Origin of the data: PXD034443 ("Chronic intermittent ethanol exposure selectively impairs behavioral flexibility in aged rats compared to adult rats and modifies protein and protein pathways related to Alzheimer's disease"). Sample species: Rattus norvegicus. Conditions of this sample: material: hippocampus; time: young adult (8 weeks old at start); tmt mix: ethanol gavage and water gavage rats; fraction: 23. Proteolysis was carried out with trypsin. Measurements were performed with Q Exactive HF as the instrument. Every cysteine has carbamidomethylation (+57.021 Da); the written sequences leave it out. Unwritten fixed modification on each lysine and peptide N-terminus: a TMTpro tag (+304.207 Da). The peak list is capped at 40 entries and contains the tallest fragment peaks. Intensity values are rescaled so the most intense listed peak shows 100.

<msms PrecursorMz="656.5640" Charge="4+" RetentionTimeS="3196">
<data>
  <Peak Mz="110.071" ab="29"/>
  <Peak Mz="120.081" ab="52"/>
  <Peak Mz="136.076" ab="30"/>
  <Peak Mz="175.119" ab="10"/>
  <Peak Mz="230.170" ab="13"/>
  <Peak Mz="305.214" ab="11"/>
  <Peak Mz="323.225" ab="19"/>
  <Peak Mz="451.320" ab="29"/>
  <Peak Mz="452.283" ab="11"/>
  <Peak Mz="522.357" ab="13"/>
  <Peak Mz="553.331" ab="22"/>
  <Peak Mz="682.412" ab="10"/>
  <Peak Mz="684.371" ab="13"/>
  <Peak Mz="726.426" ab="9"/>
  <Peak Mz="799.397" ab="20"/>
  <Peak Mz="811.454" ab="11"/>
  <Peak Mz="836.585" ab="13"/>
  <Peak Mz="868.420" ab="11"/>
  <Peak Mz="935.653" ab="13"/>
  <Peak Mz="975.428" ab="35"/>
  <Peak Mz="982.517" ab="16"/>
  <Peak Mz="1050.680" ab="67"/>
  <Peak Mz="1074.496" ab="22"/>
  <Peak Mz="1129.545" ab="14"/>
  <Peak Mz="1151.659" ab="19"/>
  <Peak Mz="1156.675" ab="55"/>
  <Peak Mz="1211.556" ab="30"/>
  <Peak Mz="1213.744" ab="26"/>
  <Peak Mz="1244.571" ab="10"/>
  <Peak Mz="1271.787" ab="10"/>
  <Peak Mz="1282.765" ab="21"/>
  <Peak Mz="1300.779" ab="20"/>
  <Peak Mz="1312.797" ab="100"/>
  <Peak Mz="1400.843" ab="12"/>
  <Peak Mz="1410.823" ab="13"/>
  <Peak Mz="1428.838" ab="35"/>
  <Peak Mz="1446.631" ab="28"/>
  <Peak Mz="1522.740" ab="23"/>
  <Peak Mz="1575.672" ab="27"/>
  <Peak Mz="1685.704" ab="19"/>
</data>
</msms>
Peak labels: 110.071 = H immonium | 120.081 = F immonium | 136.076 = Y immonium | 175.119 = y1 | 305.214 = cleaved tag | 452.283 = b1 | 553.331 = b2 | 684.371 = b3 | 799.397 = b4 | 975.428 = y7 | 1074.496 = y8 | 1211.556 = y9 | 1522.740 = y12
Sequences that fit:
* FTMDCAAPTIHVYEQHENR 0.99
Modifications: only the fixed ones | Molecular formula: C107[13C]7H172N30[15N]2O35S2 | Theoretical neutral mass: 2622.2280 Da | Error: -0.4 ppm | Bonds covered: 9 of 18 | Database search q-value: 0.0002 | Source protein: ER membrane protein complex subunit 8 (Emc8, Q5FVL2) | Position in protein: 129-147 | Organism: Rattus norvegicus | Precursor neutral mass: 2622.227 Da